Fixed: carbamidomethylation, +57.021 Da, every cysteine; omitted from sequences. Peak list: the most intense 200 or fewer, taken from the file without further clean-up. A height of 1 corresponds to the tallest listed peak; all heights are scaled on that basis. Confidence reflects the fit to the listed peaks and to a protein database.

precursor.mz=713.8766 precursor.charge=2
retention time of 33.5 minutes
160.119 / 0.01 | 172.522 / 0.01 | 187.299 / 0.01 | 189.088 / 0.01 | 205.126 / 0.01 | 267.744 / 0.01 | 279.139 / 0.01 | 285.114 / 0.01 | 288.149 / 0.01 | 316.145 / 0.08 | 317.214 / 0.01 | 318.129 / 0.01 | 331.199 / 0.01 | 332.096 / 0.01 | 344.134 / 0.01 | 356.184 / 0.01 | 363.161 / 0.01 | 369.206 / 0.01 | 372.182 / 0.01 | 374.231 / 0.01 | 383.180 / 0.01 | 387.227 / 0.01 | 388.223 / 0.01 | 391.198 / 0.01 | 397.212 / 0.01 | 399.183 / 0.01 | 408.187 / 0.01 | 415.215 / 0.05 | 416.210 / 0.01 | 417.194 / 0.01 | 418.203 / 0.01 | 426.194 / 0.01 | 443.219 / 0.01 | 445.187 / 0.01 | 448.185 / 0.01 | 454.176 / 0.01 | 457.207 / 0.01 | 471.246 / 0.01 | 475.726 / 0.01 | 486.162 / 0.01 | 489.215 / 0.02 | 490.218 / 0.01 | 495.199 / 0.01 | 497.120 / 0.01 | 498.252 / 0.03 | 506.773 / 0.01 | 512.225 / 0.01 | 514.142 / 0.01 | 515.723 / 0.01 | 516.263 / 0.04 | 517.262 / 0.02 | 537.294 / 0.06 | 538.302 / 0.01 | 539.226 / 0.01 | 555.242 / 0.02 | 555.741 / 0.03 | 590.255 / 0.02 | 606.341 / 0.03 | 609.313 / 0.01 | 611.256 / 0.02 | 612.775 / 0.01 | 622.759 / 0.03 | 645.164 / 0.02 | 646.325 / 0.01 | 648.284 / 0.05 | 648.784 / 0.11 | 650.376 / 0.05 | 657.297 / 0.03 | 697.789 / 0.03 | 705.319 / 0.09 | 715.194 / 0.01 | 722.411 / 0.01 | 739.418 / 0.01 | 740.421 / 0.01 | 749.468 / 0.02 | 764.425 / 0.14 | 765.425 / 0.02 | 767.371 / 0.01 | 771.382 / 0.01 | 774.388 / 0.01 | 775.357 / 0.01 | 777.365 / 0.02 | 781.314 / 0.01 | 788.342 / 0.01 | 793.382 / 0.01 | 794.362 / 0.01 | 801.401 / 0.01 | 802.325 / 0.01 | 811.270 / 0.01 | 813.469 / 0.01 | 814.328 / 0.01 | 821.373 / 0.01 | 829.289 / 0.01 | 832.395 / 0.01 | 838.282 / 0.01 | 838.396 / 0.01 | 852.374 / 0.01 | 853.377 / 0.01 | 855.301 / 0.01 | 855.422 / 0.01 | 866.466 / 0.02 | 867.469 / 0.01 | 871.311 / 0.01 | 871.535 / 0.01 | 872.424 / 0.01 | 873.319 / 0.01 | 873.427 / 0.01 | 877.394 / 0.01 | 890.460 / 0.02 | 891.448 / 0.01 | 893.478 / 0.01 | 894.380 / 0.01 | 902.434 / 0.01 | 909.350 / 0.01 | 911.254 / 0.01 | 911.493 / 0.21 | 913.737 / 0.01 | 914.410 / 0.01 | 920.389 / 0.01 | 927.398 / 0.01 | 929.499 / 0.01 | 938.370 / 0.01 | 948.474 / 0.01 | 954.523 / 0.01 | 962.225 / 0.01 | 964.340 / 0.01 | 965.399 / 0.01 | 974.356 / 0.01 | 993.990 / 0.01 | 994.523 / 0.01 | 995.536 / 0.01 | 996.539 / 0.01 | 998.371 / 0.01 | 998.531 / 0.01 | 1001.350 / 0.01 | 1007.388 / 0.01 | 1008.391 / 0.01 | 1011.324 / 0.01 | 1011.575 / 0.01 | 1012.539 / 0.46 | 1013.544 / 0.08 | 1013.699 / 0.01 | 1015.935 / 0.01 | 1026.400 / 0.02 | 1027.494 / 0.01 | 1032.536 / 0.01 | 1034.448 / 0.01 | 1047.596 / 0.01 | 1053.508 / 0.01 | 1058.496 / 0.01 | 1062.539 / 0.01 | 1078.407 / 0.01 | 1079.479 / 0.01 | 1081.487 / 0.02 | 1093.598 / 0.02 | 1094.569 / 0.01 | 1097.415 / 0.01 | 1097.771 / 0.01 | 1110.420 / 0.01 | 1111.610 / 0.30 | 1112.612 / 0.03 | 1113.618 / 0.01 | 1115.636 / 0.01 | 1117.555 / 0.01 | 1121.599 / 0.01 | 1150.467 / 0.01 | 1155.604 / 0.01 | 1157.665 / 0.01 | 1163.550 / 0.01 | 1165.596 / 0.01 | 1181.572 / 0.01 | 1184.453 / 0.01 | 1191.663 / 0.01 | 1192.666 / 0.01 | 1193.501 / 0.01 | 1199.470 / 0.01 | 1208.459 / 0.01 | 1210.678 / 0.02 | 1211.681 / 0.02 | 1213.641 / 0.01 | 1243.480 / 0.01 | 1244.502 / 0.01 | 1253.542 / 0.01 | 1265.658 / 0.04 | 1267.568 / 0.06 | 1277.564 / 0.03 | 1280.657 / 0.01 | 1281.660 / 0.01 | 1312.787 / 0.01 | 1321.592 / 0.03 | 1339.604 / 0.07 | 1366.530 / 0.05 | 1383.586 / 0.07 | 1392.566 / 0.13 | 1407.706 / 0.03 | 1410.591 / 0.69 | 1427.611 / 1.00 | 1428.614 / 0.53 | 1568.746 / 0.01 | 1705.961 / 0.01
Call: TDVVTFNIYGAVK 0.99
Mods: none
Molecular formula: C66H103N15O20
Calculated monoisotopic mass: 1425.7504 Da
Share of listed intensity explained: 30%
Bond coverage: 11 of 12
Protein match: Phosphatidylinositol transfer protein SFH5 (PDIGIT_LOCUS13756, A0A9W4UQR0)
Position in protein: 207-219
Taxon: Periconia digitata
Residues the ladder does not order: T1-D2
Peak assignments: y9 (1012.539), y10 (1111.610), y8 (911.493), y7 (764.425), b3 (316.145), y9 isotope (1013.544), y5 (537.294), y6 (650.376), b4 (415.215), b5 (516.263), b5-H2O (498.252), y10 isotope (1112.612), y10-H2O (1093.598), y11 (1210.678), y7 isotope (765.425), b7 (777.365), y11 isotope (1211.681), b5 isotope (517.262), b8 (890.460), y9-H2O (994.523), a3 (288.149), y9^2+ (506.773), y5 isotope (538.302), y3 (317.214), internal-TFN (363.161), b12 (1280.657), y4 (374.231), y10 2nd isotope (1113.618), a2 (189.088), b11 (1181.572), internal-NIY (391.198), b4-H2O (397.212), b9 (1053.508), b11-H2O (1163.550), y10-NH3 (1094.569), b12 isotope (1281.660)

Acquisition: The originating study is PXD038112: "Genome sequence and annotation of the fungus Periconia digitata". Sample species: Periconia digitata. Conditions of this sample: strain: Y3 (CNCM I-4278); material: mycelium. Proteolytic enzyme: trypsin. Mass spectrometer: timsTOF Pro.